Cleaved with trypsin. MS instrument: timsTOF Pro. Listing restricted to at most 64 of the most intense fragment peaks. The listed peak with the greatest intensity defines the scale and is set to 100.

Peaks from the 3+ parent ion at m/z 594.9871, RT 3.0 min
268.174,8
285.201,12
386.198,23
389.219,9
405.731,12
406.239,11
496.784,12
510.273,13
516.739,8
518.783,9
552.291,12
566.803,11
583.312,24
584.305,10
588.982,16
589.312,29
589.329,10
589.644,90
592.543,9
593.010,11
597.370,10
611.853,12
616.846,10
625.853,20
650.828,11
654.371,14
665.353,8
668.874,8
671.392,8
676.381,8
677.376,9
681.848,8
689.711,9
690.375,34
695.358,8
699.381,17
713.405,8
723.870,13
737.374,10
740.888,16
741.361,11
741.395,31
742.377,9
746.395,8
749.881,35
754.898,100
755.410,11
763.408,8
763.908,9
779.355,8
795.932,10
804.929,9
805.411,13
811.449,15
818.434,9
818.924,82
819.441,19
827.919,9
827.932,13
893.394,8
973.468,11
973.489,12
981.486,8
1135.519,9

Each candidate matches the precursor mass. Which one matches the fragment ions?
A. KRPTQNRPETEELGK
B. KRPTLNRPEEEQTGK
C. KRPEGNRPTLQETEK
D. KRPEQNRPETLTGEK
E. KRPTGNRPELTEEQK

Select E (KRPTGNRPELTEEQK).

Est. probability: 99%
Explained peaks: 973.489 y8, 650.828 y11²⁺, 749.881 y13²⁺, 827.932 y14²⁺, 552.291 y14³⁺, 285.201 b2, 654.371 b6, 518.783 b9²⁺, 625.853 b11²⁺, 690.375 b12²⁺, 754.898 b13²⁺, 818.924 b14²⁺, 741.361 y13-NH3²⁺, 268.174 b2-NH3, 510.273 b9-NH3²⁺, 616.846 b11-H2O²⁺, 588.982 prec-H2O³⁺, 589.312 prec-NH3³⁺